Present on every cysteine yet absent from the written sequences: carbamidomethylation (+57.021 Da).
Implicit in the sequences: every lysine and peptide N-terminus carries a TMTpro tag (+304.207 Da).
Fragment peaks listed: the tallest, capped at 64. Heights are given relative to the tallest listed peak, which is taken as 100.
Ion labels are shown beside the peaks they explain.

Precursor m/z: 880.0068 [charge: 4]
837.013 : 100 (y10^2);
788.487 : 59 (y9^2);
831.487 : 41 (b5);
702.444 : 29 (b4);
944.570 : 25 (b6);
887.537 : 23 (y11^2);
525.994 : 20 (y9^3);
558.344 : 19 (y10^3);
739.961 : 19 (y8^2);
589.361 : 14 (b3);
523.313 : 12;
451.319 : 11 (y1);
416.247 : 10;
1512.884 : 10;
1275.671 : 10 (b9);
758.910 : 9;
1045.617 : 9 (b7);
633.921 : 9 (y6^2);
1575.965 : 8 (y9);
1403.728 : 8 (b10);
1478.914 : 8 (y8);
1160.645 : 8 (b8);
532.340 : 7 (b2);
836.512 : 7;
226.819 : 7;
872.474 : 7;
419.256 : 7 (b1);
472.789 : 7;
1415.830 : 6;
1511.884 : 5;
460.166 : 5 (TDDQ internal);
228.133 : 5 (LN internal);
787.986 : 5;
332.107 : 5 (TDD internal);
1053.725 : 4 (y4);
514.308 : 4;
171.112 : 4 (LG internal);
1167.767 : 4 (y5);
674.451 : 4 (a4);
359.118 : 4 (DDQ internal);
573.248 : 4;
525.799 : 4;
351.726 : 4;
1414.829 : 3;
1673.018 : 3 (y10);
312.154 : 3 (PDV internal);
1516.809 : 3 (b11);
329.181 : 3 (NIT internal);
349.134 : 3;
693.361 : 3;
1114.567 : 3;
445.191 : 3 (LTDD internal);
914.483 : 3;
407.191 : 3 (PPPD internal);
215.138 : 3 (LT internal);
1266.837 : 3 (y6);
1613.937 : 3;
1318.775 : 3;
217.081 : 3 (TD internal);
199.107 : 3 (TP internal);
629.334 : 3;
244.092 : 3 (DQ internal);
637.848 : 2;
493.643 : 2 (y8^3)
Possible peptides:
1. NLGIELTDDQLNITPPPDVNGLKK - 0.99
Mods: only the fixed ones | Chemical formula: C138[13C]21H265N33[15N]6O48 | Calculated mass: 3516.0021 Da | Precursor error: -1.1 ppm | Observed mass: 3515.998 Da | Order not fixed by the main ion series: N12-I13, P17-D18, G21-K23

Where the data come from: Digest: trypsin. The peptides were measured on Orbitrap Fusion Lumos.